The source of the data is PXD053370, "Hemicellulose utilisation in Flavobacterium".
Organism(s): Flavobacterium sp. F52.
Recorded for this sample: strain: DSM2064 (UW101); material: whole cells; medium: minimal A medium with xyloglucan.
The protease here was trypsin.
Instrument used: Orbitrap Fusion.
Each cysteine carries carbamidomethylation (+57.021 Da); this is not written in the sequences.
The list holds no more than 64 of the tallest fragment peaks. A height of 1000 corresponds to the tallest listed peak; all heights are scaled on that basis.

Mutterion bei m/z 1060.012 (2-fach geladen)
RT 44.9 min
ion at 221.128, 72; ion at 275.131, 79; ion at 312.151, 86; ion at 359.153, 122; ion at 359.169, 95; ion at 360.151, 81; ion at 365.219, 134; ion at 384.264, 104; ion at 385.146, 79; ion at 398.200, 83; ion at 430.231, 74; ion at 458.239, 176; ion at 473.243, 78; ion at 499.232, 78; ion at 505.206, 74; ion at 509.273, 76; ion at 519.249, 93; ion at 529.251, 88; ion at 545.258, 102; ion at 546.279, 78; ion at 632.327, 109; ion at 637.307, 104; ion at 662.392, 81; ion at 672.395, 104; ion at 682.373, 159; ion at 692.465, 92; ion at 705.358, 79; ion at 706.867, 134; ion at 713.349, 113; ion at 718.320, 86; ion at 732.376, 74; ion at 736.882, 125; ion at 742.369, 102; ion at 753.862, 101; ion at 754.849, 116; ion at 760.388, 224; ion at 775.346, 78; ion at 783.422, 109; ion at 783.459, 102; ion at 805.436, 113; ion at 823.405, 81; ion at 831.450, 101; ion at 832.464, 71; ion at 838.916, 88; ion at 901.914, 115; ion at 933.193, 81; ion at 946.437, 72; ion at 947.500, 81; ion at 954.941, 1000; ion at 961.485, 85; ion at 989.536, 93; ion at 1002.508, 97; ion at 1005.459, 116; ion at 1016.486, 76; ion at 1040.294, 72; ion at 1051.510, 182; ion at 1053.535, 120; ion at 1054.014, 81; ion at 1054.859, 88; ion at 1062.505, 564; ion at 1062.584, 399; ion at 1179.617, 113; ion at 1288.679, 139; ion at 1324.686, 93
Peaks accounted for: 365.219 y3; 742.369 y6; 359.169 b3; 458.239 b4; 713.349 b7-H2O; 1051.510 p-NH3 2+
Leading candidate: FPNVSSVETDLTSTFEAFK
Posterior probability: 60%
Could also be: none of these 40%